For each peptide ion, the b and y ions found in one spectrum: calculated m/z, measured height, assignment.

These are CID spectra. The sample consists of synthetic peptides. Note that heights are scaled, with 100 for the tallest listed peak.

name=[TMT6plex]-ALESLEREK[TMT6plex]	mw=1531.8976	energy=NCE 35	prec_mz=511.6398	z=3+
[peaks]
188.642 (1) <y1++> | 301.207 (7) <b1> | 331.213 (33) <y3++> | 376.276 (24) <y1> | 395.735 (2) <y4++>
414.291 (9) <b2> | 452.277 (2) <y5++> | 495.793 (100) <y6++> | 505.318 (28) <y2> | 514.801 (1) <b7++>
543.334 (42) <b3> | 560.314 (5) <y7++> | 579.322 (10) <b8++> | 616.856 (17) <y8++> | 630.366 (24) <b4>
661.419 (1) <y3> | 743.450 (16) <b5> | 872.493 (15) <b6>

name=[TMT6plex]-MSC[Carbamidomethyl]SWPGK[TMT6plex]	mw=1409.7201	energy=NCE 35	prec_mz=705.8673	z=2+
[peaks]
361.211 (12) <b1> | 376.276 (16) <y1> | 433.297 (7) <y2> | 448.243 (8) <b2> | 530.350 (100) <y3>
608.273 (13) <b3> | 695.305 (16) <b4> | 716.429 (12) <y4> | 803.461 (13) <y5> | 881.385 (49) <b5>
963.492 (9) <y6> | 1035.459 (4) <b7> | 1050.524 (25) <y7>

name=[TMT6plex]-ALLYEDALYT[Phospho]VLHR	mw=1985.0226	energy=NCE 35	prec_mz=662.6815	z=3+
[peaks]
301.207 (3) <b1> | 312.178 (31) <y2> | 353.176 (1) <y5++> | 414.291 (9) <b2> | 425.262 (61) <y3>
434.707 (15) <y6++> | 491.250 (17) <y7++> | 524.330 (53) <y4> | 526.768 (17) <y8++> | 527.375 (73) <b3>
584.282 (10) <y9++> | 648.803 (4) <y10++> | 690.439 (55) <b4> | 705.344 (17) <y5> | 730.334 (1) <y11++>
786.877 (1) <y12++> | 819.481 (20) <b5> | 843.419 (5) <y13++> | 868.408 (44) <y6> | 906.463 (43) <b13++>
934.508 (55) <b6> | 981.492 (14) <y7> | 1005.545 (100) <b7> | 1052.529 (4) <y8> | 1118.630 (43) <b8>
1167.556 (6) <y9> | 1281.693 (4) <b9> | 1674.859 (2) <b12>

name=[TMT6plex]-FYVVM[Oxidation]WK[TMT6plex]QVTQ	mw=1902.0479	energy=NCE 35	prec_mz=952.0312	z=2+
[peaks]
377.239 (14) <b1> | 475.251 (2) <y4> | 540.302 (21) <b2> | 639.370 (33) <b3> | 714.909 (16) <b7++>
738.439 (29) <b4> | 778.939 (41) <b8++> | 828.473 (86) <b9++> | 832.509 (16) <y5> | 878.997 (100) <b10++>
885.474 (11) <b5> | 1018.588 (19) <y6> | 1071.553 (6) <b6> | 1165.624 (11) <y7> | 1264.692 (11) <y8>
1363.760 (4) <y9> | 1428.811 (4) <b7> | 1526.824 (5) <y10> | 1655.938 (1) <b9>

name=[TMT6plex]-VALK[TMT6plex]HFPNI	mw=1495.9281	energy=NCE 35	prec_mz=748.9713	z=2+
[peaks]
329.239 (5) <b1> | 343.198 (10) <y3> | 400.276 (5) <b2> | 435.812 (7) <b4++> | 490.266 (18) <y4>
504.342 (48) <b5++> | 513.360 (4) <b3> | 577.876 (100) <b6++> | 584.856 (2) <y8++> | 626.403 (5) <b7++>
627.325 (4) <y5> | 683.424 (43) <b8++> | 870.618 (12) <b4> | 984.583 (5) <y6> | 1007.677 (12) <b5>
1097.667 (3) <y7> | 1154.745 (18) <b6> | 1168.704 (7) <y8>

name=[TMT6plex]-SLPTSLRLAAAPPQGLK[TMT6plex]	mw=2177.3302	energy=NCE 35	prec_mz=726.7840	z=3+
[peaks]
317.202 (17) <b1> | 337.724 (1) <y4++> | 376.276 (40) <y1> | 386.250 (14) <y5++> | 430.286 (24) <b2>
434.776 (54) <y6++> | 470.295 (2) <y7++> | 489.360 (6) <y2> | 492.806 (24) <b7++> | 505.813 (1) <y8++>
527.339 (2) <b3> | 541.332 (1) <y9++> | 546.381 (21) <y3> | 549.348 (1) <b8++> | 584.866 (11) <b9++>
597.874 (4) <y10++> | 620.385 (30) <b10++> | 628.387 (4) <b4> | 655.903 (61) <b11++> | 674.440 (19) <y4>
675.925 (8) <y11++> | 715.419 (21) <b5> | 752.956 (5) <b13++> | 771.493 (29) <y5> | 775.983 (2) <y13++>
816.985 (13) <b14++> | 826.506 (7) <y14++> | 828.503 (4) <b6> | 845.496 (12) <b15++> | 868.545 (74) <y6>
875.033 (100) <y15++> | 902.038 (26) <b16++> | 931.575 (33) <y16++> | 939.582 (10) <y7> | 1010.620 (86) <y8>
1081.657 (7) <y9> | 1194.741 (8) <y10> | 1239.762 (5) <b10> | 1310.799 (29) <b11>

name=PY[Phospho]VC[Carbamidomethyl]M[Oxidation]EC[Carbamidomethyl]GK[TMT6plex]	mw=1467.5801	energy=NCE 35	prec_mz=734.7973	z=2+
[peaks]
341.090 (11) <b2> | 376.276 (6) <y1> | 433.297 (8) <y2> | 440.158 (9) <b3> | 515.222 (2) <y6++>
564.756 (1) <y7++> | 593.328 (12) <y3> | 600.189 (6) <b4> | 686.271 (100) <y8++> | 722.370 (8) <y4>
747.224 (2) <b5> | 869.406 (6) <y5> | 876.267 (4) <b6> | 1029.437 (8) <y6> | 1036.297 (2) <b7>
1093.319 (2) <b8> | 1128.505 (10) <y7>

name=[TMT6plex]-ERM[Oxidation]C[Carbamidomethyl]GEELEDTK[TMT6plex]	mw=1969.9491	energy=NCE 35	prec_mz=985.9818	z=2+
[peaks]
359.213 (2) <b1> | 376.276 (6) <y1> | 477.323 (100) <y2> | 504.726 (1) <b6++> | 515.314 (4) <b2>
575.295 (1) <y8++> | 592.350 (14) <y3> | 690.310 (1) <b9++> | 721.393 (4) <y4> | 747.824 (20) <b10++>
806.879 (18) <y11++> | 834.477 (12) <y5> | 879.401 (18) <b5> | 963.520 (19) <y6> | 1008.444 (9) <b6>
1137.487 (8) <b7> | 1149.584 (5) <y8> | 1309.614 (3) <y9> | 1379.613 (7) <b9> | 1456.650 (1) <y10>
1494.640 (86) <b10> | 1595.688 (2) <b11> | 1612.751 (2) <y11>

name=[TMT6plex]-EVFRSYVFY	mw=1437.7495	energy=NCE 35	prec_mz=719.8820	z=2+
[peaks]
329.150 (23) <y2> | 359.213 (25) <b1> | 381.229 (16) <b4++> | 424.745 (14) <b5++> | 458.281 (15) <b2>
491.245 (4) <y7++> | 506.277 (48) <b6++> | 555.811 (86) <b7++> | 605.350 (14) <b3> | 629.345 (100) <b8++>
761.451 (6) <b4> | 834.414 (6) <y6> | 848.483 (3) <b5> | 981.483 (20) <y7> | 1011.546 (12) <b6>
1080.551 (34) <y8> | 1110.615 (34) <b7> | 1257.683 (6) <b8>

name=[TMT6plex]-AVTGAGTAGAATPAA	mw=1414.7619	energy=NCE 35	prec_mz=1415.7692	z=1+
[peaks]
400.276 (1) <b2> | 501.267 (3) <y6> | 558.288 (4) <y7> | 629.325 (10) <y8> | 686.403 (5) <b6>
787.394 (13) <y10> | 858.432 (20) <y11> | 915.453 (18) <y12> | 986.547 (36) <b10> | 1057.584 (54) <b11>
1115.569 (1) <y14> | 1158.632 (100) <b12> | 1255.684 (1) <b13> | 1326.721 (14) <b14>

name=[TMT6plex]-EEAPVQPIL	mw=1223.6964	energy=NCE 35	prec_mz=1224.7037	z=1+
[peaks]
359.213 (2) <b1> | 488.255 (16) <b2> | 559.292 (30) <b3> | 656.345 (6) <b4> | 666.419 (6) <y6>
737.456 (5) <y7> | 755.414 (26) <b5> | 866.498 (1) <y8> | 883.472 (100) <b6> | 980.525 (5) <b7>
1093.609 (38) <b8>

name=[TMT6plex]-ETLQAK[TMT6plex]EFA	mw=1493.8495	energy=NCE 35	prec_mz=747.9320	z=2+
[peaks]
359.213 (14) <b1> | 460.260 (14) <b2> | 518.305 (2) <y7++> | 565.353 (41) <b6++> | 568.829 (1) <y8++>
573.345 (13) <b3> | 629.874 (100) <b7++> | 701.403 (21) <b4> | 703.408 (61) <b8++> | 723.424 (14) <y4>
772.440 (11) <b5> | 794.461 (20) <y5> | 922.520 (14) <y6> | 1035.604 (11) <y7> | 1136.651 (17) <y8>